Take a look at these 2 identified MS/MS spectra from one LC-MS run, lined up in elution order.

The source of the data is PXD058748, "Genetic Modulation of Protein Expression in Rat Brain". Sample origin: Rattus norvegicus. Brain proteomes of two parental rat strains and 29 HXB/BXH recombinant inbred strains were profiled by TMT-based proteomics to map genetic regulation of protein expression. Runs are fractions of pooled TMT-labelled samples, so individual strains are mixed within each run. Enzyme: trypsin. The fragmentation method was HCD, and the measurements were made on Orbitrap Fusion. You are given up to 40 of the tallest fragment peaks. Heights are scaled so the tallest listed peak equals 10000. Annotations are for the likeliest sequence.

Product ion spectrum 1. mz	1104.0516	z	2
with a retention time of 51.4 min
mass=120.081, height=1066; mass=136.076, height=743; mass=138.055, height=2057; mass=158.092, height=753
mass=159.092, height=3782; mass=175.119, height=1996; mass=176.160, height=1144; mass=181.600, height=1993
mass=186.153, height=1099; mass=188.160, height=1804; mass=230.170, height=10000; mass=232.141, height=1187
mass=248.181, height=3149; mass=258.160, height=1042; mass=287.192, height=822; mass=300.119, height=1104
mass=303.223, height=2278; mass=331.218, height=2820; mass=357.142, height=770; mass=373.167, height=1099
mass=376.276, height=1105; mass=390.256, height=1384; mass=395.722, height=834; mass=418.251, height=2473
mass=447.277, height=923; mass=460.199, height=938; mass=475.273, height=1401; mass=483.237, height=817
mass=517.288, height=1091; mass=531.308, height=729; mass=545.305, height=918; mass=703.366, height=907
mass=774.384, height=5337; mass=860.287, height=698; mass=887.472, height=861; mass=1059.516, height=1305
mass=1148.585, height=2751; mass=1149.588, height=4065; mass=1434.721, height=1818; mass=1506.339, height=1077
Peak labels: 175.119 [y1] | 232.141 [y2] | 517.288 [y4] | 703.366 [y5] | 1148.585 [y10] | 331.218 [b1] | 418.251 [b2] | 475.273 [b3] | 774.384 [b6] | 887.472 [b7] | 1059.516 [b9] | 158.092 [y1-NH3] | 303.223 [a1] | 390.256 [a2] | 447.277 [a3] | 300.119 [internal PSD] | 357.142 [internal GPSD] | 373.167 [internal WW] | 460.199 [internal SWW] | 159.092 [imm(W)] | 230.170 [tag ion]
Assignment: [TMT6plex]-TSGPSDIGDGTSLSWWVGR (0.99)
Theoretical neutral mass: 2206.0858 Da; Mass error: +1.3 ppm; Neutral mass: 2206.089 Da

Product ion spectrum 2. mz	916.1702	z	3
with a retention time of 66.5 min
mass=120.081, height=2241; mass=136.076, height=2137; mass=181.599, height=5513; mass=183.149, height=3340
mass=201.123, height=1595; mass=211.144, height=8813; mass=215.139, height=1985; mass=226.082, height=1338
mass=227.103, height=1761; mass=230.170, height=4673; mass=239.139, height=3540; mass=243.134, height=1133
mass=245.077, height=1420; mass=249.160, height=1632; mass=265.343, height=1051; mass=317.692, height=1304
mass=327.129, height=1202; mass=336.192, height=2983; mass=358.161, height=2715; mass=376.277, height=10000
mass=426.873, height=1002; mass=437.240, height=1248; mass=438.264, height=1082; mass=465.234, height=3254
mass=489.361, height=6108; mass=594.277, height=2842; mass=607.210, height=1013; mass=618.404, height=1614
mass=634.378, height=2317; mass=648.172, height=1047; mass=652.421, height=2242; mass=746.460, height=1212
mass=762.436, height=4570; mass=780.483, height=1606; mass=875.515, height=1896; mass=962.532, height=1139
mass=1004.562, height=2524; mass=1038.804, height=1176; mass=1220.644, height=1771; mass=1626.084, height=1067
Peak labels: 376.277 [y1] | 489.361 [y2] | 652.421 [y3] | 780.483 [y4] | 634.378 [b3] | 762.436 [b4] | 875.515 [b5] | 1004.562 [b6] | 1220.644 [b8] | 358.161 [internal EID] | 136.076 [imm(Y)] | 230.170 [tag ion]
Assignment: [TMT6plex]-YLQQLESEIDELYIQYIK[TMT6plex] (0.99)
Theoretical neutral mass: 2745.4882 Da; Mass error: +0.2 ppm; Protein: Atlastin-1 (Atl1, Q6PST4); Protein positions: 417-434; Neutral mass: 2745.489 Da